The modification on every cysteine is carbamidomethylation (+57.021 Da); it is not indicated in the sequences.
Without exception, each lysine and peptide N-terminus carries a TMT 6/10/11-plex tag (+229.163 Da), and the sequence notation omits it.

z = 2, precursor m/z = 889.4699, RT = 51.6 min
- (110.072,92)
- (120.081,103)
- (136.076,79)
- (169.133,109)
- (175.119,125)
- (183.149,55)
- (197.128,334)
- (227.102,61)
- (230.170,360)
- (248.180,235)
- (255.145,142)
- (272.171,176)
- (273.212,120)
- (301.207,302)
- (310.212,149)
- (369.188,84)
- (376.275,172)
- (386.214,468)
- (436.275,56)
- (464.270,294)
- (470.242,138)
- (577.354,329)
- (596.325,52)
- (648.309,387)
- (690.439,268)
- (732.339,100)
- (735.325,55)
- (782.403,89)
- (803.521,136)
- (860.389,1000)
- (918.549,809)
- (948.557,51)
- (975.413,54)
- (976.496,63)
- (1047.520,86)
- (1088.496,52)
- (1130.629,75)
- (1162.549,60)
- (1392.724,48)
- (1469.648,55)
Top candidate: AYLLLDPDFDNPR
Conf.: high
PTMs: only the fixed ones
Elemental formula: C79[13C]4H125N18[15N]O24
Precursor error: +0.2 ppm
Explained intensity: 74%
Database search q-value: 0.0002
Measured neutral mass: 1776.925 Da
Explained peaks: immonium F = 120.08, immonium Y = 136.08, y1 = 175.12, cleaved tag = 230.17, y2-NH3 = 255.15, y2 = 272.17, a1 = 273.21, b1 = 301.21, y3-NH3 = 369.19, y3 = 386.21, a2 = 436.28, b2 = 464.27, b3 = 577.35, y5 = 648.31, b4 = 690.44, b5 = 803.52, y7 = 860.39, b6 = 918.55, y8 = 975.41, y9 = 1088.50, b8 = 1130.63, b10 = 1392.72

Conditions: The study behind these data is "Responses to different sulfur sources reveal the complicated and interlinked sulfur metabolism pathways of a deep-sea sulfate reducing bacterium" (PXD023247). Organism(s): Oceanidesulfovibrio marinus. The digest was prepared with trypsin. Instrument used: Q Exactive Plus. Fragmentation used: HCD.